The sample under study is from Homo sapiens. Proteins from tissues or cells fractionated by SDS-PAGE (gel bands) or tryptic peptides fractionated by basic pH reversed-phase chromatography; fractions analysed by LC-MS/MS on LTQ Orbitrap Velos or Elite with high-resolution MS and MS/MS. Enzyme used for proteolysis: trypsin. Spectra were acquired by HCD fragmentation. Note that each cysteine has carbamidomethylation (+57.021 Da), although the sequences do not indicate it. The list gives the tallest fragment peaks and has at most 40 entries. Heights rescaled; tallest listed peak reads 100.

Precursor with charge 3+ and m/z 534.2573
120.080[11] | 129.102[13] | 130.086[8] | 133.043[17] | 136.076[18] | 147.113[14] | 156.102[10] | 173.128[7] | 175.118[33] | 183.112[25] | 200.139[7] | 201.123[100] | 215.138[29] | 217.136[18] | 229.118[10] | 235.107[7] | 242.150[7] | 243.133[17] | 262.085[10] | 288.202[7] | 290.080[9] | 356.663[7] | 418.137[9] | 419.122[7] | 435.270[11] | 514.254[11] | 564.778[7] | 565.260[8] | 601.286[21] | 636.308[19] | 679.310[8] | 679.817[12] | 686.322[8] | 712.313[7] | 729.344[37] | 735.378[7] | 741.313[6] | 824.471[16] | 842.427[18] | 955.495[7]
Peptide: Q[+0.9840]VCEQLIQSHMAR
Match probability: 90%
Lower-ranked matches: QVCEQ[+0.9840]LIQSHMAR 5%
The doubt is over which residue is modified.
PTMs: deamidation on Q1
Theoretical neutral mass: 1599.7497 Da
Mass error: +0.2 ppm
Share of listed intensity explained: 49%
Bonds covered: 6 of 12
Protein match: Collagen alpha-1(XIV) chain (COL14A1, Q05707)
Position in protein: 1622-1634
Precursor neutral mass: 1599.750 Da
Marked peaks (first sequence): y1 = 175.118; y4 = 514.254; y5 = 601.286; y6 = 729.344; y7 = 842.427; b2 = 229.118; y6-NH3 = 712.313; y6-NH3^2 = 356.663; a2 = 201.123; int(QL) = 242.150; int(CE-CO) = 262.085; int(CE) = 290.080; int(CEQ) = 418.137; immonium C(cam) = 133.043